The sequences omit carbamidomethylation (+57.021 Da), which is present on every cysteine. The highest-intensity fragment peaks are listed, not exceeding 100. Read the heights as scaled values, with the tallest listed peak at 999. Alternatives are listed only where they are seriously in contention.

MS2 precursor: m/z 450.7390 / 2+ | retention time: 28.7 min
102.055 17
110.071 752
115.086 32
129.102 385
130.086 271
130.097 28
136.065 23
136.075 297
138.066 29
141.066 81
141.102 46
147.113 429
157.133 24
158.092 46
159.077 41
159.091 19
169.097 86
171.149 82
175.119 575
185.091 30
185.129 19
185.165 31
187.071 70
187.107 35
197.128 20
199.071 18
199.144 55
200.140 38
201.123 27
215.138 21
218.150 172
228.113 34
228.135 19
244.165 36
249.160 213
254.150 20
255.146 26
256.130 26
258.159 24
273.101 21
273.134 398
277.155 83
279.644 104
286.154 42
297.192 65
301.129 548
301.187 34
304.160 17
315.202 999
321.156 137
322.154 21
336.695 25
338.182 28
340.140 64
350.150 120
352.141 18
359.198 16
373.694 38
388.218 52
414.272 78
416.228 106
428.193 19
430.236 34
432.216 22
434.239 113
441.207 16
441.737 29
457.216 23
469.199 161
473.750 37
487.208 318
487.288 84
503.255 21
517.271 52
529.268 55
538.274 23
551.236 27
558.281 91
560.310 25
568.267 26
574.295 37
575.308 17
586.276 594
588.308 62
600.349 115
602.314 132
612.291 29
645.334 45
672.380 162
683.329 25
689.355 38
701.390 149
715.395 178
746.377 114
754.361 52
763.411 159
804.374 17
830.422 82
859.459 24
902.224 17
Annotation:
ion	m/z
Imm-H	110.071
y1-H2O	129.102
y1-NH3	130.086
Imm-Y	136.075
internal-PA-CO	141.102
y1	147.113
Imm-W	159.091
internal-PA	169.097
internal-VP	197.128
y2-H2O	200.140
y2-NH3	201.123
y2	218.150
internal-WV-CO	258.159
a2	273.134
internal-WV	286.154
y3-H2O	297.192
b2	301.129
y3	315.202
internal-YW-CO	322.154
internal-YW	350.150
y6-NH3^2	373.694
y4	414.272
precursor-H2O^2	441.737
b3-H2O	469.199
b3	487.208
a4	558.281
b4-H2O	568.267
b4	586.276
y5	600.349
b5	683.329
b6	754.361
y6	763.411
Possible sequences:
1. HYWVPAK (0.99)
Modifications: none
Error: -2.1 ppm
Explained intensity: 62%
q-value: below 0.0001
From protein: Acyl-coenzyme A thioesterase 8 (ACOT8, O14734)
Precursor neutral mass: 899.463 Da
Order not fixed by the main ion series: none

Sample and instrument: organism=Homo sapiens. The sample: material: retinal pigment epithelium, organelle-enriched fraction; clinical group: early AMD (Minnesota Grading System stage 2). Cleavage enzyme: trypsin. The instrument was Orbitrap Fusion Lumos.